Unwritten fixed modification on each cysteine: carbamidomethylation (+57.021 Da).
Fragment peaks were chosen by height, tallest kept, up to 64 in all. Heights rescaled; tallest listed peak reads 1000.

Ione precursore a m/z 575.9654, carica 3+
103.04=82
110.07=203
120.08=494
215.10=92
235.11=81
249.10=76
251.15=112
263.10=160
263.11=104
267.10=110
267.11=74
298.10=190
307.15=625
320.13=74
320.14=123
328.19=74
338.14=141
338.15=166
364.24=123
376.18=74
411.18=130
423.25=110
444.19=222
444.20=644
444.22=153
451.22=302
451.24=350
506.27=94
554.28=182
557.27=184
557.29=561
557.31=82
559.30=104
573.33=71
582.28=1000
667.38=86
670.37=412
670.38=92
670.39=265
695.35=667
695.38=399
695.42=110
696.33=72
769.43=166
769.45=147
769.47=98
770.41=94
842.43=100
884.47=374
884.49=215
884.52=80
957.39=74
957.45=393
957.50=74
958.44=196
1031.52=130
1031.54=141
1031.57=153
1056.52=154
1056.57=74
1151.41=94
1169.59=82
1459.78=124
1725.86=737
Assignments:
307.15  y2 +CK
444.20  y3 +H
557.29  y4 +L
670.37  y5 +L
769.43  y6 +V
884.47  y7 +D
1031.54  y8 +F
1459.78  y12
267.10  b2 +HE
451.22  b4 +AL
582.28  b5 +M
695.35  b6 +L
842.43  b7 +F
957.45  b8 +D
1056.52  b9 +V
1169.59  b10 +L
249.10  b2-H2O
320.13  b3-H2O
554.28  a5
298.10  int. HC
376.18  int. LFD
411.18  int. LHC
110.07  imm. H
120.08  imm. F
Possible peptides:
1. HEALMLFDVLLHCK	toss-up
2. HEALMLFDVLIHCK	toss-up
Observed mass: 1724.874 Da

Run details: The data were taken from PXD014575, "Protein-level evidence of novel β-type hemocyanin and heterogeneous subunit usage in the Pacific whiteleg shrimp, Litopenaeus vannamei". This one is from Penaeus vannamei. The sample: material: hemolymph. The sample was digested using trypsin. Mass spectrometer: TripleTOF 5600.